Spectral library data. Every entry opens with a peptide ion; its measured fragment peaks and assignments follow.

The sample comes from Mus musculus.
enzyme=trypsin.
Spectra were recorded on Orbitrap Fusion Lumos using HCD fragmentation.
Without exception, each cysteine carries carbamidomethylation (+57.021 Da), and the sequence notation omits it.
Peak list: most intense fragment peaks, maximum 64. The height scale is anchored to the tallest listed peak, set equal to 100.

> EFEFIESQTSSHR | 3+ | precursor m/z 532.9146
```
#1 120.080(100) <Imm-F>
#2 129.102(32)
#3 136.075(28)
#4 143.118(18)
#5 147.113(11)
#6 171.075(13)
#7 171.112(19)
#8 173.497(89)
#9 175.118(31) <y1>
#10 178.053(19)
#11 189.087(12)
#12 199.107(11)
#13 201.123(16)
#14 210.025(40)
#15 215.138(23)
#16 217.081(30)
#17 231.113(87)
#18 233.129(11)
#19 233.165(55)
#20 239.095(12)
#21 249.123(50) <a2>
#22 259.107(36) <b2-H2O>
#23 261.160(20)
#24 276.138(14)
#25 277.118(32) <b2>
#26 294.183(12)
#27 332.682(15)
#28 333.189(13)
#29 364.194(15)
#30 368.199(18)
#31 388.152(28) <b3-H2O>
#32 401.697(25) <y7²⁺>
#33 426.247(42)
#34 457.212(39) <y8-H2O²⁺>
#35 466.217(27) <y8²⁺>
#36 470.248(13)
#37 476.252(15)
#38 486.245(38) <y4>
#39 522.761(28) <y9²⁺>
#40 523.264(29) <y9²⁺ M+1>
#41 530.310(17)
#42 559.269(11)
#43 567.253(15)
#44 587.294(57) <y5>
#45 588.290(17)
#46 589.311(29)
#47 591.796(13)
#48 596.296(15) <y10²⁺>
#49 599.313(13)
#50 618.341(15)
#51 619.331(13)
#52 620.329(17)
#53 690.826(19)
#54 702.399(19)
#55 707.358(12)
#56 716.419(33)
#57 727.391(35)
#58 769.412(18)
#59 802.394(62) <y7>
#60 803.440(61)
#61 847.446(12)
#62 931.429(66) <y8>
#63 934.432(13)
#64 1044.509(14) <y9>
```
ID confidence: near certain

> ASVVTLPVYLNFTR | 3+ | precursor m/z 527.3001
```
#1 120.080(11) <Imm-F>
#2 124.171(6)
#3 128.148(6)
#4 135.079(7)
#5 136.075(37) <Imm-Y>
#6 160.551(6)
#7 161.027(8)
#8 163.111(24)
#9 169.133(14) <internal PV-CO>
#10 173.490(100)
#11 173.508(21)
#12 175.118(10) <y1>
#13 179.037(21)
#14 185.081(8)
#15 197.127(10) <internal PV>
#16 199.059(12)
#17 210.025(27)
#18 240.134(20) <b3-H2O>
#19 258.930(7)
#20 316.212(36)
#21 351.205(8)
#22 422.383(8)
#23 423.235(16) <y3>
#24 441.799(9)
#25 454.265(8)
#26 469.119(9)
#27 481.189(13)
#28 505.273(8) <y8²⁺>
#29 505.780(11)
#30 509.153(15)
#31 537.279(51) <y4>
#32 553.332(19) <b6-H2O>
#33 650.365(39) <y5>
#34 685.535(9)
#35 813.425(67) <y6>
#36 890.486(15)
#37 912.486(11) <y7>
#38 1009.543(30) <y8>
#39 1010.561(15)
#40 1544.308(10)
```
ID confidence: near certain

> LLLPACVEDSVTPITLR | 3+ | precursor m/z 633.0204
```
#1 120.080(18)
#2 130.085(5)
#3 133.086(5)
#4 136.076(5)
#5 147.111(5)
#6 173.127(6) <internal VT-CO>
#7 173.481(16)
#8 173.500(68)
#9 175.119(12) <y1>
#10 178.052(6)
#11 183.149(9)
#12 185.164(9)
#13 187.143(6) <internal IT-CO>
#14 199.179(20) <a2>
#15 201.123(6) <internal VT>
#16 210.025(10)
#17 215.138(6) <internal IT>
#18 227.175(50) <b2>
#19 233.118(5)
#20 241.067(32)
#21 241.094(5)
#22 241.101(5)
#23 261.449(5)
#24 281.892(6)
#25 300.196(29) <y5²⁺>
#26 329.128(13) <internal PAC>
#27 340.260(9) <b3>
#28 350.722(14) <y6²⁺>
#29 376.121(9)
#30 377.109(6)
#31 377.159(8)
#32 377.194(50)
#33 389.249(12) <y3>
#34 406.145(5)
#35 415.281(22)
#36 428.195(10) <internal PACV>
#37 432.782(6)
#38 445.259(13)
#39 489.424(5)
#40 491.256(14)
#41 502.331(12) <y4>
#42 520.276(8)
#43 557.235(9) <internal PACVE>
#44 562.294(26)
#45 599.387(100) <y5>
#46 601.385(8)
#47 656.407(9)
#48 668.375(7) <b6>
#49 672.265(25) <internal PACVED>
#50 700.435(66) <y6>
#51 715.351(7)
#52 741.281(6)
#53 753.965(6)
#54 779.891(7)
#55 799.500(9) <y7>
#56 800.518(7)
#57 832.435(7)
#58 886.536(14) <y8>
#59 971.551(6)
#60 980.192(7)
#61 1001.557(12) <y9>
#62 1080.535(13) <b10-H2O>
#63 1130.592(8) <y10>
#64 1442.318(6)
```
ID confidence: near certain

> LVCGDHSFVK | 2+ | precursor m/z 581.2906
```
#1 120.080(5) <Imm-F>
#2 127.021(4)
#3 129.102(14) <y1-H2O>
#4 130.086(11) <y1-NH3>
#5 133.042(14) <Imm-C(cam)>
#6 144.047(58)
#7 147.076(9)
#8 147.112(15) <y1>
#9 171.112(4)
#10 173.128(5)
#11 173.499(11)
#12 175.118(8)
#13 178.053(10)
#14 185.164(58) <a2>
#15 199.180(4)
#16 201.122(5)
#17 213.159(13) <b2>
#18 218.030(20)
#19 218.113(6)
#20 218.149(6)
#21 219.115(6)
#22 235.056(100)
#23 246.180(5) <y2>
#24 272.171(8)
#25 283.175(6)
#26 308.170(4)
#27 341.217(6)
#28 369.178(4)
#29 397.206(7)
#30 466.704(8) <y8-NH3²⁺>
#31 470.144(4) <internal CGDH>
#32 475.213(32) <y8²⁺>
#33 480.283(5) <y4>
#34 524.750(14) <y9²⁺>
#35 557.176(5)
#36 563.318(4)
#37 569.306(6)
#38 586.321(14)
#39 617.341(13) <y5>
#40 630.846(8)
#41 643.279(4)
#42 661.351(4)
#43 686.239(5)
#44 704.246(7)
#45 730.898(7)
#46 732.376(4) <y6>
#47 733.370(6)
#48 737.355(4)
#49 746.347(4)
#50 775.317(4)
#51 789.391(22) <y7>
#52 795.475(4)
#53 803.315(13)
#54 844.408(4)
#55 845.420(7)
#56 847.408(5)
#57 915.458(4)
#58 916.414(5) <b8>
#59 931.417(8) <y8-H2O>
#60 932.409(6) <y8-NH3>
#61 949.421(53) <y8>
#62 1015.498(4)
#63 1047.499(5)
#64 1048.493(8) <y9>
```
ID confidence: near certain